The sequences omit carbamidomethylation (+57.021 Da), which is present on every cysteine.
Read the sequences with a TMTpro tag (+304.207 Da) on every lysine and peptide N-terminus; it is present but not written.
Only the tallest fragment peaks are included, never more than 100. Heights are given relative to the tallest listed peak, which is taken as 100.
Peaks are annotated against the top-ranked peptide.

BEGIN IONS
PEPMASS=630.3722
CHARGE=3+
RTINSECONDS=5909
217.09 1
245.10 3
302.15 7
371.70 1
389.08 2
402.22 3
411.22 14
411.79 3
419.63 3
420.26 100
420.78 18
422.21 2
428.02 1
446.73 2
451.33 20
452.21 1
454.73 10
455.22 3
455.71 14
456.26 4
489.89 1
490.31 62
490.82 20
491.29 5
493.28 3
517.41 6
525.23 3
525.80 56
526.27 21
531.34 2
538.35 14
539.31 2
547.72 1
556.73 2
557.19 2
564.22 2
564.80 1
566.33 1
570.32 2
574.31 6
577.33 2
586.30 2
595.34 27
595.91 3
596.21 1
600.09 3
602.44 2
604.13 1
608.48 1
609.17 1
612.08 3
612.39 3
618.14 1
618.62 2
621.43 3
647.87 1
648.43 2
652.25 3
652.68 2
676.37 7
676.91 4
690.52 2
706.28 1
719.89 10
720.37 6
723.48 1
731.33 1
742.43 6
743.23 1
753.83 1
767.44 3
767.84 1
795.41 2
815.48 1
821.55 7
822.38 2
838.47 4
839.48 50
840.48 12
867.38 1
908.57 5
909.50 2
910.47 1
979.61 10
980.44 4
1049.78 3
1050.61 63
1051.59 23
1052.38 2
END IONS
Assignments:
m/z 451.33: y1
m/z 538.35: y2
m/z 595.34: y3
m/z 742.43: y4
m/z 839.48: y5
m/z 420.26: y5^2
m/z 455.71: y6^2
m/z 517.41: b2
m/z 795.41: b4
m/z 908.57: b5
m/z 454.73: b5^2
m/z 979.61: b6
m/z 490.31: b6^2
m/z 1050.61: b7
m/z 525.80: b7^2
m/z 574.31: b8^2
m/z 676.37: b10^2
m/z 719.89: b11^2
m/z 577.33: y3-H2O
m/z 821.55: y5-H2O
m/z 767.44: a4
m/z 452.21: y1 iso1
m/z 539.31: y2 iso1
m/z 743.23: y4 iso1
m/z 822.38: y5-H2O iso1
m/z 840.48: y5 iso1
m/z 909.50: b5 iso1
m/z 980.44: b6 iso1
m/z 1051.59: b7 iso1
Putative peptide: VLDYLAAPFGSK (prob. 99%)
Precursor mass error: -0.4 ppm; Bond coverage: 9 of 11; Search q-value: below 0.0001; Protein match: Uncharacterized protein (KY5_7411, A0A291QL43); Location: 390-401

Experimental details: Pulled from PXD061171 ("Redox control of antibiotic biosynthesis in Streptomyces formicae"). The sample material stems from Streptomyces formicae. Sample details: material: whole-cell biomass; medium: SFM agar; time: 5 days growth. The digesting enzyme was trypsin. Acquired on Orbitrap Eclipse with CID. Fragments were measured at unit resolution, so match them within 0.5 m/z.